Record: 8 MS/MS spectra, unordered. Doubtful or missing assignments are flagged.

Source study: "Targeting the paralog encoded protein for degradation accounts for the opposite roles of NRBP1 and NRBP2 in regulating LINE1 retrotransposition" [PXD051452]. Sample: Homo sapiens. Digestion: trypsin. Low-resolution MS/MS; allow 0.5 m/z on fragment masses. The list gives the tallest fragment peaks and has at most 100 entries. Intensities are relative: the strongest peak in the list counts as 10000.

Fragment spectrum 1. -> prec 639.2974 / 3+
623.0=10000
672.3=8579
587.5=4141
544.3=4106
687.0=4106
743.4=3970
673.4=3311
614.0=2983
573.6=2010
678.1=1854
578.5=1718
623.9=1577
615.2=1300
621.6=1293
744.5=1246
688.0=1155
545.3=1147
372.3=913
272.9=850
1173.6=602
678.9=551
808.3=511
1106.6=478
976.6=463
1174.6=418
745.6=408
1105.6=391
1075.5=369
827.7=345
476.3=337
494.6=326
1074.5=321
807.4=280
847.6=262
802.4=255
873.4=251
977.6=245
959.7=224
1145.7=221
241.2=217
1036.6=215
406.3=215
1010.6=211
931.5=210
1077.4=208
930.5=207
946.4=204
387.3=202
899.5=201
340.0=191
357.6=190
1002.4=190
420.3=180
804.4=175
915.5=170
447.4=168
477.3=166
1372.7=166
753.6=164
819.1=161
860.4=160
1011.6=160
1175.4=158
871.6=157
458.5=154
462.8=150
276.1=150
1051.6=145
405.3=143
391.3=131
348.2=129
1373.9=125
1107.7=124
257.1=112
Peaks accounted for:
272.9	y4++
372.3	y7++
544.3	y4
545.3	y4 13C
578.5	b12-H2O++
587.5	b12++
614.0	b13-H2O++
623.0	b13++
672.3	y6
673.4	y6 13C
678.1	b15-H2O++
687.0	b15++
743.4	y7
744.5	y7 13C
827.7	y17++
899.5	y9
930.5	b9
1074.5	b11
1173.6	b12
1174.6	b12 13C
Candidate: YVEEHGAGSSGVAGAPE(+14.02)ER
Confidence: possible, 45%
Not ruled out: YVEEHGAGSSGVAGAPEE(+14.02)R (possible, 45%)
The site of the modification is ambiguous.
Observed mass: 1914.870 Da

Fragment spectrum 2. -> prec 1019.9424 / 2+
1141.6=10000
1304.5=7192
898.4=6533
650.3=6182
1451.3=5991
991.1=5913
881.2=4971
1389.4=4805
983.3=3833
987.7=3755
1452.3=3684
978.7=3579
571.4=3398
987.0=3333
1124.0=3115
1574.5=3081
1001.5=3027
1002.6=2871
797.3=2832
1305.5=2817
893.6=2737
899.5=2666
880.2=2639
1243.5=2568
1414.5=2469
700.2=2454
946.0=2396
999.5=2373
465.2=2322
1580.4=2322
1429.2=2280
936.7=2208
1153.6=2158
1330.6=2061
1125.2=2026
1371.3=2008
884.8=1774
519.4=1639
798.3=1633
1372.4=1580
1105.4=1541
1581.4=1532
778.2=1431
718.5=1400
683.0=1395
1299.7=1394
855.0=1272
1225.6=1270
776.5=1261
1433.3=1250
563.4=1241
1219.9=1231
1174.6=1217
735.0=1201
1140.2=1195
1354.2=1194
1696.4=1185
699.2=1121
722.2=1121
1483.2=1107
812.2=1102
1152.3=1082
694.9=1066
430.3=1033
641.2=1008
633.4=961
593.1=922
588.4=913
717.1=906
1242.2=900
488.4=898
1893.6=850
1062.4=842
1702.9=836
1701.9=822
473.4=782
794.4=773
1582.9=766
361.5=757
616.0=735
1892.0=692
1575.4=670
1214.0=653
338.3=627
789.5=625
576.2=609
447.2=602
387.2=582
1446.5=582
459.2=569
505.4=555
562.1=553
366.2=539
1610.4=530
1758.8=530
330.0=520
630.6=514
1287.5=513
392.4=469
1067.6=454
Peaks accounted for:
447.2	y3-H2O
459.2	b4
465.2	y3
571.4	y9++
576.2	y4-NH3
588.4	b5
593.1	y4
650.3	y5
717.1	b6-H2O
735.0	b6
797.3	y6
798.3	y6 13C
855.0	y13++
880.2	b7-H2O
881.2	b7-NH3
898.4	y7 or b7
1141.6	y9
1225.6	b10-NH3
1287.5	y10-NH3
1304.5	y10
1305.5	y10 13C
1389.4	b11
1446.5	b12
1451.3	y11
1452.3	y11 13C
1574.5	b13
1575.4	b13 13C
Candidate: SENQEFYQDTFGQQW(+3.99)K
Confidence: probable, 90%
Cleavages seen: 9 of 15
Observed mass: 2037.870 Da

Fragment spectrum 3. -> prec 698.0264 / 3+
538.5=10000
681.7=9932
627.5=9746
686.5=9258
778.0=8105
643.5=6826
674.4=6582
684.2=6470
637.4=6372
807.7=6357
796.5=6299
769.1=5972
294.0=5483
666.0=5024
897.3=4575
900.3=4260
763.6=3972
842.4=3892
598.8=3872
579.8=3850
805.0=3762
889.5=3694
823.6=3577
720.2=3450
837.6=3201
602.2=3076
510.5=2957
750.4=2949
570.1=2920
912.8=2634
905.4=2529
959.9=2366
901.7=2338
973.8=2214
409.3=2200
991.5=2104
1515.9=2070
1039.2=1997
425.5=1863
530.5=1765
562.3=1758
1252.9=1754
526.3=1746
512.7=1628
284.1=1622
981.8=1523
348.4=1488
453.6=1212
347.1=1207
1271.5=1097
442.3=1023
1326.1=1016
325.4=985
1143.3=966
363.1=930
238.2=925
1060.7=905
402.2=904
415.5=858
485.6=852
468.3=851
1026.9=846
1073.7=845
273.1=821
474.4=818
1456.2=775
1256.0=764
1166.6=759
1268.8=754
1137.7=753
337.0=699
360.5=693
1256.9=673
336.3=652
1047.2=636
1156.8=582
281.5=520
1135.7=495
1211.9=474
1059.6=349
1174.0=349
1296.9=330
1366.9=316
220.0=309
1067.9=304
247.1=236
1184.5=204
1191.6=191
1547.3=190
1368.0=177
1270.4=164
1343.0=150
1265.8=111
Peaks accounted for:
284.1	b2
409.3	y3
468.3	y8++
526.3	b4
538.5	y4
598.8	y10++
627.5	y11++
637.4	y5
643.5	b11++
684.2	y12++
750.4	y6
769.1	b14-H2O++
778.0	b14++
807.7	y7
842.4	b15++
900.3	b16++
905.4	y16++
973.8	b17++
1268.8	b11-NH3
1343.0	b12
1366.9	y12
1368.0	y12 13C
Candidate: (+42.01)-LKLEAELGNM(+15.99)QGLVEDFK
Confidence: probable, 85%
Cleavages seen: 13 of 17
Observed mass: 2091.057 Da

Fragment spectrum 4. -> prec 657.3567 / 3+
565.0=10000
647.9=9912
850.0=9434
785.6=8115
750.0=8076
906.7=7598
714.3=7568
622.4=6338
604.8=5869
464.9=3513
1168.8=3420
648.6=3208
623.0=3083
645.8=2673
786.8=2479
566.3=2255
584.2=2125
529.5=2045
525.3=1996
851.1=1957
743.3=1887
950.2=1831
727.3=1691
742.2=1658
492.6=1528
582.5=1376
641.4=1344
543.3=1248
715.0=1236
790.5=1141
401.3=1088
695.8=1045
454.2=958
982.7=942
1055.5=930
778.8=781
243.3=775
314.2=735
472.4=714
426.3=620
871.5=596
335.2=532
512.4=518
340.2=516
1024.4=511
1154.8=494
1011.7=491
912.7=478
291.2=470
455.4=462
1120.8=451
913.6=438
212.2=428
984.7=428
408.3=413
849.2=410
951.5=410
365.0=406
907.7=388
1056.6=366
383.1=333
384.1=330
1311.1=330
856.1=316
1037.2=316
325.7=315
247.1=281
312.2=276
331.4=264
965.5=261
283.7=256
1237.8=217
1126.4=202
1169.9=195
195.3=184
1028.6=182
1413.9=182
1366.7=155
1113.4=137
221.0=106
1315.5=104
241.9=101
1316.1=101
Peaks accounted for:
243.3	y2-NH3
314.2	y3-NH3
331.4	y3
383.1	b4-H2O
401.3	b4
426.3	y4-H2O
454.2	b5-H2O
464.9	y8++
472.4	b5
525.3	b6-H2O
529.5	y9++
543.3	b6
565.0	y10++
604.8	y17+++
622.4	y11++
714.3	y13++
727.3	b8
750.0	y14++
785.6	y15++
850.0	y16++
856.1	b17++
906.7	y17++
912.7	b18++
950.2	y18++
1024.4	b11-H2O
Candidate: ASLEAAIADAEQRGE(+14.02)LAIK
Confidence: possible, 45%
Not ruled out: ASLEAAIADAE(+14.02)QRGELAIK (unlikely, 30%); ASLEAAIADAEQR(+14.02)GELAIK (unlikely, 10%)
The site of the modification is ambiguous.
Observed mass: 1969.048 Da

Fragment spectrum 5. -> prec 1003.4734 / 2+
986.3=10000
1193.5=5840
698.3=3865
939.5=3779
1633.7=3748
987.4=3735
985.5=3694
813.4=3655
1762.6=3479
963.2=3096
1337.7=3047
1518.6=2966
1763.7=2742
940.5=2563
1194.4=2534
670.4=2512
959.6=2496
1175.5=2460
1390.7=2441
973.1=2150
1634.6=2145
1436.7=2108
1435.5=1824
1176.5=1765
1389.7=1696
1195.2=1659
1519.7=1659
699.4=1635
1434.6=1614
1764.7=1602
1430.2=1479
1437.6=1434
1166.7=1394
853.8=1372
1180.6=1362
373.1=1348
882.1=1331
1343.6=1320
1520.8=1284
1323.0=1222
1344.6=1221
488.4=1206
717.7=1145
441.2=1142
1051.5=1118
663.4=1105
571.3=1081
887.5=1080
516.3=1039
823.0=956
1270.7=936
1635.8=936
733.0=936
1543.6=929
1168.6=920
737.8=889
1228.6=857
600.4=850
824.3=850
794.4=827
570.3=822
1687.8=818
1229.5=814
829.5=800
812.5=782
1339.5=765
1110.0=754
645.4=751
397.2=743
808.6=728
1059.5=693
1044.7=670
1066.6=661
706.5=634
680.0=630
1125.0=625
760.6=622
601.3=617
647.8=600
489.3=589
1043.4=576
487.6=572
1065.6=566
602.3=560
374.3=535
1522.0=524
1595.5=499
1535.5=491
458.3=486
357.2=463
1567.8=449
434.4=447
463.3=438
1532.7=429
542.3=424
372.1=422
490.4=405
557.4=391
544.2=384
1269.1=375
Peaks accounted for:
373.1	y3
463.3	b4
516.3	b5-H2O
645.4	b6-H2O
663.4	b6
698.3	y6-H2O
699.4	y6-H2O 13C
813.4	y7
1043.4	y9
1175.5	b10-H2O
1176.5	b10-H2O 13C
1180.6	y10
1193.5	b10
1194.4	b10 13C
1343.6	y11
1344.6	y11 13C
1389.7	b12
1518.6	b13
1519.7	b13 13C
1543.6	y13
1633.7	b14
1634.6	b14 13C
1762.6	b15
1763.7	b15 13C
Candidate: SLYVAEYHSE(+14.02)PVEDEKP
Confidence: probable, 90%
Cleavages seen: 9 of 16
Observed mass: 2004.932 Da

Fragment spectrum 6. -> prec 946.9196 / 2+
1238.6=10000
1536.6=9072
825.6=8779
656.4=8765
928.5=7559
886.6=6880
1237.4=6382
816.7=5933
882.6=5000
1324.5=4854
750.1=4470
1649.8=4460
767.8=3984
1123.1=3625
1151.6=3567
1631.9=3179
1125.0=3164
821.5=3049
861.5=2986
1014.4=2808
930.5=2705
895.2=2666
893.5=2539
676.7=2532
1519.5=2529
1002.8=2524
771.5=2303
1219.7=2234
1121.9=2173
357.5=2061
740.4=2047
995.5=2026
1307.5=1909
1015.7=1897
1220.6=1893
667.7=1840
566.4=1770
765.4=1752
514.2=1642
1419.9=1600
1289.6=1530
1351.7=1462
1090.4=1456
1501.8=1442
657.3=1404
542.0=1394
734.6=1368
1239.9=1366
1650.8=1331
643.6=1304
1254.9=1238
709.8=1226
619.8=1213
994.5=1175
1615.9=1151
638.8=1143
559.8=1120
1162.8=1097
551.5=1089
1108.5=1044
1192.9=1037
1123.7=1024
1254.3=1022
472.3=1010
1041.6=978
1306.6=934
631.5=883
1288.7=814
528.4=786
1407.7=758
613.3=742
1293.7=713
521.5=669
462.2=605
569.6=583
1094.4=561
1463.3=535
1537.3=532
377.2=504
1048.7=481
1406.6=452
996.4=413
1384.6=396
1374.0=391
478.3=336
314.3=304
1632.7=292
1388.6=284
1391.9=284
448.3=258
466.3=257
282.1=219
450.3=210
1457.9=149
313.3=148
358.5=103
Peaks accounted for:
377.2	b3-H2O
472.3	y4
514.2	a4
542.0	b4
619.8	y11++
656.4	y6
657.3	y6 13C
750.1	y13++
771.5	y7
825.6	y14++ or b14++
861.5	b7-H2O
886.6	y8
1014.4	y9
1094.4	a9
1151.6	y10
1237.4	b10
1238.6	y11
1306.6	b11-H2O
1307.5	b11-NH3
1324.5	b11
1351.7	y12
1519.5	b13-NH3
1536.6	b13
1649.8	y14
1650.8	y14 13C
Candidate: NEC(+47.98)FLSHKDDSPDLPK
Confidence: probable, 85%
Cleavages seen: 12 of 15
Observed mass: 1891.825 Da

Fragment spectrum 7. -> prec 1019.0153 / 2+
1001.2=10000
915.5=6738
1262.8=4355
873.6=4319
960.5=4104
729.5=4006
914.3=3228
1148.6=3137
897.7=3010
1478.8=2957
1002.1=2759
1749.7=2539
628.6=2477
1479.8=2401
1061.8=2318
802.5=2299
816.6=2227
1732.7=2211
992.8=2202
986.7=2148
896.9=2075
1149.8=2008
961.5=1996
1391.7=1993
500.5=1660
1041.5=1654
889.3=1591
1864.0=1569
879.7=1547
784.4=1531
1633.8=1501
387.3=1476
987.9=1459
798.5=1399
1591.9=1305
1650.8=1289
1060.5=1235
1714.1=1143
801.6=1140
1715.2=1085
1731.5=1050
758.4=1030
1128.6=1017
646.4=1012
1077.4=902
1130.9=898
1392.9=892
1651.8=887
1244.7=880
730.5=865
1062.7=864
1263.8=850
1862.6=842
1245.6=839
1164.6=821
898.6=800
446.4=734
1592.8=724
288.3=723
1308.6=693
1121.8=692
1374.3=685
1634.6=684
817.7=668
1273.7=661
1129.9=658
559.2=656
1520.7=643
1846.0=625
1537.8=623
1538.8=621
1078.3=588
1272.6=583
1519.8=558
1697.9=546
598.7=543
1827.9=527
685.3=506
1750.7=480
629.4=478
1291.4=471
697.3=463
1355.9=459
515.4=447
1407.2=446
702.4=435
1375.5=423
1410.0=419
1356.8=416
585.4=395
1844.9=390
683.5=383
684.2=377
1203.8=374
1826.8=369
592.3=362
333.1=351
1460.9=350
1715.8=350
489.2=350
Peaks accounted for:
288.3	y2
387.3	y3
446.4	b3
500.5	y4
559.2	b4
628.6	y5
646.4	b5
729.5	y6
730.5	y6 13C
758.4	b6-NH3
798.5	y7-H2O
816.6	y7
817.7	y7 13C
873.6	y8
889.3	b7
960.5	y9
961.5	y9 13C
1060.5	b9-NH3
1061.8	y10
1062.7	y10 13C
1077.4	b9
1078.3	b9 13C
1148.6	y11
1149.8	y11 13C
1164.6	b10
1203.8	b11-H2O
1244.7	y12-H2O
1245.6	y12-H2O 13C
1262.8	y12
1263.8	y12 13C
1308.6	b12
1391.7	y13
1392.9	y13 13C
1460.9	y14-H2O
1478.8	y14
1479.8	y14 13C
1519.8	b14-H2O
1520.7	b14-NH3
1537.8	b14
1538.8	b14 13C
1591.9	y15
1592.8	y15 13C
1633.8	b15-NH3
1634.6	b15-NH3 13C
1650.8	b15
1651.8	b15 13C
1749.7	b16
1750.7	b16 13C
1844.9	b17-H2O
1846.0	b17-NH3
Candidate: IW(+31.99)NLSENSTSGSTQLVLR
Confidence: probable, 85%
Cleavages seen: 14 of 17
Observed mass: 2036.016 Da

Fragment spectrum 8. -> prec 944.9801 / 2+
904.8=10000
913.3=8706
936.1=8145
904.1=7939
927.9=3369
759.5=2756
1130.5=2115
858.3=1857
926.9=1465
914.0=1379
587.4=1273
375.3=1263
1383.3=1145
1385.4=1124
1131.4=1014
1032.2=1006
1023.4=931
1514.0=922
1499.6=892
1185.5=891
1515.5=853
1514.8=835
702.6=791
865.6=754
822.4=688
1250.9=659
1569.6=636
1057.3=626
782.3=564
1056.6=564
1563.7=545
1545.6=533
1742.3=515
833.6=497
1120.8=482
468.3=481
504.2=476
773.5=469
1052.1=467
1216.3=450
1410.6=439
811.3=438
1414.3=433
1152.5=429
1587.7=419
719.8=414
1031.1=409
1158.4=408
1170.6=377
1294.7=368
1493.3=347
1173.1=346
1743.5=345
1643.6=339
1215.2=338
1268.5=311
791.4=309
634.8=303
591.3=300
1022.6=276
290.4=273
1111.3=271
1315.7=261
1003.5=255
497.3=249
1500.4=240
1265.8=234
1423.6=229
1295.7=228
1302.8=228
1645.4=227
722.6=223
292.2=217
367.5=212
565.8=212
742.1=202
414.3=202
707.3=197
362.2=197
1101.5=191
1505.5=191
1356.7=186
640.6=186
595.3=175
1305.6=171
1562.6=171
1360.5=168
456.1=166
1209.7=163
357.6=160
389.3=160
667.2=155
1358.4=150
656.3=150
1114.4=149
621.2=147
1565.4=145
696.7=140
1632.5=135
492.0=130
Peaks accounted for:
375.3	y3
504.2	b4
587.4	y5
759.5	y7
858.3	y8
936.1	precursor-H2O++
1003.5	a9
1056.6	y10
1130.5	b10
1131.4	b10 13C
1170.6	b11-NH3
1185.5	y11
1499.6	y14
Candidate: (+42.01)-M(+15.99)SINAEEVVVGDLVEVK
Confidence: probable, 90%
Cleavages seen: 8 of 16
Observed mass: 1887.946 Da